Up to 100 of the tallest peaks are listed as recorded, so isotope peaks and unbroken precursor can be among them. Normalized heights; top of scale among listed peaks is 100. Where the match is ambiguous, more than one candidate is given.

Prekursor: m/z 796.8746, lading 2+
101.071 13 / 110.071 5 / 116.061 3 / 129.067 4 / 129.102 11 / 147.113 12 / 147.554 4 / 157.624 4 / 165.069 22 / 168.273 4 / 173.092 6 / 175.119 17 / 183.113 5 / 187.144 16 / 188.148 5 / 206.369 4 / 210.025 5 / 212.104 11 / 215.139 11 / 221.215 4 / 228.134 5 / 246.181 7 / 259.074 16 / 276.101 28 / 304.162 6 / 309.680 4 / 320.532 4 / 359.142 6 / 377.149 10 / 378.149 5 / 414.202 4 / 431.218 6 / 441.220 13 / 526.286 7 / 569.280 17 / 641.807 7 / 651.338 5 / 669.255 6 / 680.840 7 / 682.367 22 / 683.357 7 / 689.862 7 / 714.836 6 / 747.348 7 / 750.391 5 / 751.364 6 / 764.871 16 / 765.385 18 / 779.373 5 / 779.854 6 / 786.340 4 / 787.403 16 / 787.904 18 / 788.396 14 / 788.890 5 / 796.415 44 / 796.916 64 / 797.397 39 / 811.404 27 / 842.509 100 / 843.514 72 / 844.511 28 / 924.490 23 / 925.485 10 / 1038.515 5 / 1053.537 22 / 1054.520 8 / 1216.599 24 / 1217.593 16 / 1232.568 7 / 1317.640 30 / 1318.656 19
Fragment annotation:
m/z 175.119: y1+ +R
m/z 304.162: y2+ +E
m/z 441.220: y3+ +H
m/z 569.280: y4+ +Q
m/z 682.367: y5+ +I
m/z 811.404: y6+ +E
m/z 924.490: y7+ +L
m/z 1053.537: y8+ +E
m/z 1216.599: y9+ +Y
m/z 1317.640: y10+ +T
m/z 276.101: b2+ +M[Oxidation]Q
m/z 377.149: b3+ +T
m/z 669.255: b5+ +YE
m/z 714.836: y11-NH3++
m/z 212.104: b2-CH4SO+
m/z 259.074: b2-NH3+
m/z 359.142: b3-H2O+
m/z 764.871: precursor-CH4SO++
m/z 101.071: imm Q
m/z 110.071: imm H
m/z 378.149: b3+ iso1
m/z 925.485: y7+ iso1
m/z 1217.593: y9+ iso1
Call: M[Oxidation]QTYELEIQHER [0.99]
Mods: oxidation on M1 | Mass error: +2.9 ppm | Bonds covered: 10 of 11 | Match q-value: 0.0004 | Source protein: Succinate dehydrogenase iron-sulfur subunit (C7S16_6537, A0AAW9CNR6) | Residues: 21-32 | Measured neutral mass: 1591.735 Da

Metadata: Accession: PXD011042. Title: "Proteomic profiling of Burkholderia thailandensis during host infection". Species in the dataset: Homo sapiens and Burkholderia thailandensis. Sample conditions: extract: total lysate (input); fraction: gel band 10. The peptides result from digestion with trypsin. The measurements were made on Q Exactive.